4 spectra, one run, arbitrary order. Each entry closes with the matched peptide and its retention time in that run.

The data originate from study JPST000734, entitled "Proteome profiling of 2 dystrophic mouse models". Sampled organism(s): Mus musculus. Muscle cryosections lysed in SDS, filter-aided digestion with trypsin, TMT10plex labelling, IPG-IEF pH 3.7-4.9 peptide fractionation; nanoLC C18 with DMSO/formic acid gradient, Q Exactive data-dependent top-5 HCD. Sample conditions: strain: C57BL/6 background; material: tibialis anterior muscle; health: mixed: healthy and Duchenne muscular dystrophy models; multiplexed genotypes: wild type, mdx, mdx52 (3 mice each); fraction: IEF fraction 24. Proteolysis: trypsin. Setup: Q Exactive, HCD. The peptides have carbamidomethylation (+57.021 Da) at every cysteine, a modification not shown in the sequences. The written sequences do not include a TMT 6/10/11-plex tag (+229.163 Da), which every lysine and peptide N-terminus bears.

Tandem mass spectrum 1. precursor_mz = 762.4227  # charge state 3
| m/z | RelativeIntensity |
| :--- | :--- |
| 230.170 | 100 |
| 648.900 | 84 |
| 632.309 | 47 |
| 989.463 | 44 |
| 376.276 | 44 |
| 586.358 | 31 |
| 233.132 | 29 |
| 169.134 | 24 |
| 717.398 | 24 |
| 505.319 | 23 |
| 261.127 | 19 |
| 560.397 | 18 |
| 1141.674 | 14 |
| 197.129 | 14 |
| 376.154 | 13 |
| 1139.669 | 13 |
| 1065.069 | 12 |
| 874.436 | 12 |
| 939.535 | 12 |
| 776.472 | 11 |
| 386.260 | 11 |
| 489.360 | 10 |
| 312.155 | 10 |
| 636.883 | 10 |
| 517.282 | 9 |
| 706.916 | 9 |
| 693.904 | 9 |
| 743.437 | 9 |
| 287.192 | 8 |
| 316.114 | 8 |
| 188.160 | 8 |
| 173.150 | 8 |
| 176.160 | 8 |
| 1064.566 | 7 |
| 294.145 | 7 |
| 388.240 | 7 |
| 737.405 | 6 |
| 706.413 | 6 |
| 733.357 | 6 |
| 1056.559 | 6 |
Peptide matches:
1) GTEDELDKYSEALK: 99%
Fragment matches: intact tag = 230.170 | b1 = 287.192 | y1 = 376.276 | b2 = 388.240 | y2 = 489.360 | b3 = 517.282 | y3 = 560.397 | b4 = 632.309 | y7²⁺ = 648.900 | y8²⁺ = 706.413 | y8²⁺ isotope = 706.916 | int(KYSE) = 737.405 | y5 = 776.472 | b6 = 874.436 | y6 = 939.535 | b7 = 989.463
Elution time: 40.4 minutes

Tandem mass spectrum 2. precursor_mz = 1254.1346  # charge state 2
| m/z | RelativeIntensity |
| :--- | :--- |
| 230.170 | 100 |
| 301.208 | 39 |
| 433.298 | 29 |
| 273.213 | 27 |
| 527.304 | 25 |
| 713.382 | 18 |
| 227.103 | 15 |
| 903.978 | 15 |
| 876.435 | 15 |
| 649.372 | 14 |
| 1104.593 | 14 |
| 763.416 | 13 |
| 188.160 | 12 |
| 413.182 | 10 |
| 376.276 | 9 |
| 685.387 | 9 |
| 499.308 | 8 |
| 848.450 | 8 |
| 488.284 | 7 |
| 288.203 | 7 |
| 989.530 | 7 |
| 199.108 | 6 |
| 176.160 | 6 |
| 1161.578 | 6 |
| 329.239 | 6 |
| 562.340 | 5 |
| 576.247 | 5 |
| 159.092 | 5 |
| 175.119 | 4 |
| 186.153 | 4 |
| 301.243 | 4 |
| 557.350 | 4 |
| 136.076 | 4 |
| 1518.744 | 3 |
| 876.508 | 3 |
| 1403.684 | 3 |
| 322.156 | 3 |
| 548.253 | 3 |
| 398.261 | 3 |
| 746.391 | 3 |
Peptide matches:
1) APEWYIGDQNPMLNSEGK: 99%
Fragment matches: immonium Y = 136.076 | immonium W = 159.092 | int(PE-CO) = 199.108 | int(PE) = 227.103 | intact tag = 230.170 | a1 = 273.213 | b1 = 301.208 | y1 = 376.276 | b2 = 398.261 | int(PEW) = 413.182 | y2 = 433.298 | a3 = 499.308 | b3 = 527.304 | y3 = 562.340 | int(PEWY) = 576.247 | y4 = 649.372 | a4 = 685.387 | b4 = 713.382 | y5-NH3 = 746.391 | y5 = 763.416 | y6 = 876.508 | b6 = 989.530 | y8 = 1104.593 | b8 = 1161.578 | b10 = 1403.684 | y12 = 1518.744
Elution time: 53.4 minutes

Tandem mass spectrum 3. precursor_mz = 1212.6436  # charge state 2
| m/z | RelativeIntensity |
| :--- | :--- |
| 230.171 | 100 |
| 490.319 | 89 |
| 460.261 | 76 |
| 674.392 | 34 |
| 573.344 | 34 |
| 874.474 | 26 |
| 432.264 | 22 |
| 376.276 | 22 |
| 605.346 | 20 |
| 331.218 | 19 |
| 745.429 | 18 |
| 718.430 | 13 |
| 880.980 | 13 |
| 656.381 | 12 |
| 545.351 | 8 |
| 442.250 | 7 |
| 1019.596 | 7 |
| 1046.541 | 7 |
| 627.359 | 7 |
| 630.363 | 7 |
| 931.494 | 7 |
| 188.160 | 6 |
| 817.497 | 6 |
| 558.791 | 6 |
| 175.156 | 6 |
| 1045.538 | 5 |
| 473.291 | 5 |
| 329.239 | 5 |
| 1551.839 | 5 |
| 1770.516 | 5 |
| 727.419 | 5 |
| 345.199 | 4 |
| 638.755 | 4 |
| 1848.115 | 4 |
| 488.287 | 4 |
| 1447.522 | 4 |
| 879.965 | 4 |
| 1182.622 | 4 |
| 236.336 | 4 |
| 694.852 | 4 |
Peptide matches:
1) TEITAEGNASTTTTVIDNK: 99%
Fragment matches: intact tag = 230.171 | b1 = 331.218 | y1 = 376.276 | a2 = 432.264 | b2-H2O = 442.250 | b2 = 460.261 | y2-NH3 = 473.291 | y2 = 490.319 | a3 = 545.351 | b3 = 573.344 | y3 = 605.346 | b4-H2O = 656.381 | b4 = 674.392 | y4 = 718.430 | b5-H2O = 727.419 | b5 = 745.429 | y5 = 817.497 | b6 = 874.474 | b7 = 931.494 | y7 = 1019.596 | b8 = 1045.538
Elution time: 41.3 minutes

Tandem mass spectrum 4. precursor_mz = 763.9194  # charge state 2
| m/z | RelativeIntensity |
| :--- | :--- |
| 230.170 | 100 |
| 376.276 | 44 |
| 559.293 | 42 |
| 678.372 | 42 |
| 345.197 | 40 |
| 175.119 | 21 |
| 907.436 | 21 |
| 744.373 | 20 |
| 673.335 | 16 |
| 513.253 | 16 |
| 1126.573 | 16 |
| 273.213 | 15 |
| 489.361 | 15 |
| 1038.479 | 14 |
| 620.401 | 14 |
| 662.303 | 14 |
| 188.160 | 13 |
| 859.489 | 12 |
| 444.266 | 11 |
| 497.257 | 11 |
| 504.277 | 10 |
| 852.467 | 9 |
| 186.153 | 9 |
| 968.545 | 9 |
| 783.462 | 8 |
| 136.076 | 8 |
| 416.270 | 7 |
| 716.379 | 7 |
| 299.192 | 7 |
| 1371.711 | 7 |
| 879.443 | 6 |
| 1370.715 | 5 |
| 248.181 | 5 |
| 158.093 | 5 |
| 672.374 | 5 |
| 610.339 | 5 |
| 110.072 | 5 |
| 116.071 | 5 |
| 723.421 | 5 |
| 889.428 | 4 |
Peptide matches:
1) DVDNAYMIK: 99%
Fragment matches: immonium Y = 136.076 | intact tag = 230.170 | b1 = 345.197 | y1 = 376.276 | a2 = 416.270 | b2 = 444.266 | y2 = 489.361 | b3 = 559.293 | y3 = 620.401 | b4 = 673.335 | a5 = 716.379 | b5 = 744.373 | y4 = 783.462 | a6 = 879.443 | b6-H2O = 889.428 | b6 = 907.436 | y6 = 968.545 | b7 = 1038.479
Elution time: 42.4 minutes